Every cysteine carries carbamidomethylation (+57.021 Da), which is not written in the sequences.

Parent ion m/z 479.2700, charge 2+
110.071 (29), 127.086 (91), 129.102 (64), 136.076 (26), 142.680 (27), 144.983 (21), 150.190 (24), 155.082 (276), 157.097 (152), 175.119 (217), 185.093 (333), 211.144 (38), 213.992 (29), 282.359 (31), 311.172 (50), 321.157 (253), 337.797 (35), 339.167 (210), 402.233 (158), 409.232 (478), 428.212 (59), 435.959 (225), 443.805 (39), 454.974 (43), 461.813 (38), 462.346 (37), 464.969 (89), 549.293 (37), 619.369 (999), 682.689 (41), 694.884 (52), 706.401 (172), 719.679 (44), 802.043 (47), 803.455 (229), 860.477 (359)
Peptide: PGPSPLPHR
Assignment confidence: 90%
Molecular formula: C43H68N14O11 | Calculated mass: 956.5192 Da | Precursor error: +6.5 ppm | Explained intensity: 80% | Bond coverage: 6 of 8 | Protein: U1 small nuclear ribonucleoprotein 70 kDa (SNRNP70, P08621) | Neutral mass: 956.525 Da
Ion assignments:
  110.071 immonium H
  127.086 a2
  155.082 b2
  157.097 int. PS-CO
  175.119 y1
  185.093 int. PS
  211.144 int. PL
  311.172 a4
  321.157 b4-H2O
  339.167 b4
  402.233 y7++
  409.232 y3
  619.369 y5
  706.401 y6
  803.455 y7
  860.477 y8

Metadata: Origin (species): Homo sapiens. The proteins were cleaved with trypsin. MS/MS fragmentation: HCD.